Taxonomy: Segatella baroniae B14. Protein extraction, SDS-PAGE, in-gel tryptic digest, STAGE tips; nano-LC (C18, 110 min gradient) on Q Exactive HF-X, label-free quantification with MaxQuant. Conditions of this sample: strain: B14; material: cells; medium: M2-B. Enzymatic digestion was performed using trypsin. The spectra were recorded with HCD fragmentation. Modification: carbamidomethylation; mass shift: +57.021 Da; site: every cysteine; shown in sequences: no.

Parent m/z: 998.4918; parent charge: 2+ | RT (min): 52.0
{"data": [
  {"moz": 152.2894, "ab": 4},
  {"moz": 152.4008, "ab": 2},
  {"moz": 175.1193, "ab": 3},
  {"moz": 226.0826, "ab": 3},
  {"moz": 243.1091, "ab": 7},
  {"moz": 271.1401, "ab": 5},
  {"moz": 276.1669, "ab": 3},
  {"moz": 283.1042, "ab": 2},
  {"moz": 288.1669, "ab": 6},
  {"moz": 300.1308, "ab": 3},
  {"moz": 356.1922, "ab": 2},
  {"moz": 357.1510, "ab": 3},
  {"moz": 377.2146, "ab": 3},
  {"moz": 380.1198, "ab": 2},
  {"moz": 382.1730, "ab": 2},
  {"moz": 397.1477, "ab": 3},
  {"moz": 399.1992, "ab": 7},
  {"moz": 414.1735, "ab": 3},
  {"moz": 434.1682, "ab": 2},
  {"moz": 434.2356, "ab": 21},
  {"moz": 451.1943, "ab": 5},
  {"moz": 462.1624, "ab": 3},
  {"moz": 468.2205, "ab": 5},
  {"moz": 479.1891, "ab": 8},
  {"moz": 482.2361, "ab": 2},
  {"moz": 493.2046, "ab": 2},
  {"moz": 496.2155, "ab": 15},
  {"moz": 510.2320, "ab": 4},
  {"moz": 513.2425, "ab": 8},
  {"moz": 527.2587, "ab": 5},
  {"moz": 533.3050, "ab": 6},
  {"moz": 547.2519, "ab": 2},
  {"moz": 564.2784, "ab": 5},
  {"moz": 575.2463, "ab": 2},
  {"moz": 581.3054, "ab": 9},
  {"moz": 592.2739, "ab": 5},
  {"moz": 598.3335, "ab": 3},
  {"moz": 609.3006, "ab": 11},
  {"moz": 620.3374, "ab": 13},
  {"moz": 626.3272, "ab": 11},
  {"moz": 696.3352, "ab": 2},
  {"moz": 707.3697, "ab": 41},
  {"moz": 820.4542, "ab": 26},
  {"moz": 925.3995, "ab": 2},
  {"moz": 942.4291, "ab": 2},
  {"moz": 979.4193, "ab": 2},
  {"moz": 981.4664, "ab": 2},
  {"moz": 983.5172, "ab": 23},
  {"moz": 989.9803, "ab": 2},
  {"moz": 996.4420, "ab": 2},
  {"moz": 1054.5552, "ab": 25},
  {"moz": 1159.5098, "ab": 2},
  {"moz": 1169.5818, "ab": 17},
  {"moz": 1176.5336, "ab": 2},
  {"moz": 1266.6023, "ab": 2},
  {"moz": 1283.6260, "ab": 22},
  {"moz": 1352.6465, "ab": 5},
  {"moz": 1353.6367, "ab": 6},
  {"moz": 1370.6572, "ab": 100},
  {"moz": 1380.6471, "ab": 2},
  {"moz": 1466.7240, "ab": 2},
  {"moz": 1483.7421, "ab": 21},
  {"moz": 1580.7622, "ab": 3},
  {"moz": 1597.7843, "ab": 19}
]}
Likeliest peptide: VGNQNISNDAYISSVGTTR
Assignment confidence: very high
Modifications: none
Calculated monoisotopic mass: 1994.9657 Da
Precursor mass error: +1.7 ppm
Bonds covered: 16 of 18
Residues whose order the peaks leave open: V1-N3
Interpreted peaks:
175.1193 y1
276.1669 y2
377.2146 y3
434.2356 y4
533.3050 y5
620.3374 y6
707.3697 y7
820.4542 y8
983.5172 y9
1054.5552 y10
1169.5818 y11
1283.6260 y12
1370.6572 y13
1483.7421 y14
1597.7843 y15
271.1401 b3
399.1992 b4
513.2425 b5
626.3272 b6
942.4291 b9
1176.5336 b11
1266.6023 y12-17
1352.6465 y13-18
1353.6367 y13-17
1466.7240 y14-17
1580.7622 y15-17
382.1730 b4-17
496.2155 b5-17
609.3006 b6-17
696.3352 b7-17
925.3995 b9-17
996.4420 b10-17
1159.5098 b11-17
598.3335 a6
989.9803 p-17^2
243.1091 NQ internal
300.1308 GNQ internal
356.1922 QNI internal
357.1510 NQN internal
414.1735 GNQN internal